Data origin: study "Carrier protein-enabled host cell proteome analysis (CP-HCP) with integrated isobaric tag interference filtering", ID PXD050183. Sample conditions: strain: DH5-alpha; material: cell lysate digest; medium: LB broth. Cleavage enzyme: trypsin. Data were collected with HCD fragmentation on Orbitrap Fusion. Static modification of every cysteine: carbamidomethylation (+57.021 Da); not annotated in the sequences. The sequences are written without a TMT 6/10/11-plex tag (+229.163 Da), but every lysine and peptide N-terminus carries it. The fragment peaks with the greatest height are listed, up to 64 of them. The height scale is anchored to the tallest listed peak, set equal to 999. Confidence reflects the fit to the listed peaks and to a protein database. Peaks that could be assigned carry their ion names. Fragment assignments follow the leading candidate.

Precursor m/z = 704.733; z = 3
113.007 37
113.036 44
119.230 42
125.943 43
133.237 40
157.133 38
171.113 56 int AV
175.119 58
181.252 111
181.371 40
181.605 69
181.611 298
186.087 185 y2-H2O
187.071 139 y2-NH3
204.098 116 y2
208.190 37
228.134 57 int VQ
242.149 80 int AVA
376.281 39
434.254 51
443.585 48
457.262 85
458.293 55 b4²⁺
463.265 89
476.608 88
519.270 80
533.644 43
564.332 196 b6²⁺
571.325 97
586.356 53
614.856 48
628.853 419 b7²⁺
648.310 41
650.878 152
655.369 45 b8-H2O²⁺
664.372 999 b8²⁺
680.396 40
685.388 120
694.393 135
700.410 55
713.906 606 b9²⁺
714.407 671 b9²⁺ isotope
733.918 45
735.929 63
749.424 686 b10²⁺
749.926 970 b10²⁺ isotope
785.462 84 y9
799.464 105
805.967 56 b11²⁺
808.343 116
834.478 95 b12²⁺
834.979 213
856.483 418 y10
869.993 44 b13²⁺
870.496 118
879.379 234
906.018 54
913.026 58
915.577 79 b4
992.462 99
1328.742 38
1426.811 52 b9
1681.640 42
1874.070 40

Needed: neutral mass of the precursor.
2111.177 Da, calculated as (m/z − 1.00728) × 3.

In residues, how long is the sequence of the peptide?
The peptide has 17 residues.

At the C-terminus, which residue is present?
Residue: glycine (G).

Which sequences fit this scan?
KDVNPDEAVAIGAAVQG
Match confidence: near certain, 99%

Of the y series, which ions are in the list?
y2, y9 and y10.

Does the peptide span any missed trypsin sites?
Yes; the enzyme missed 1, after K1.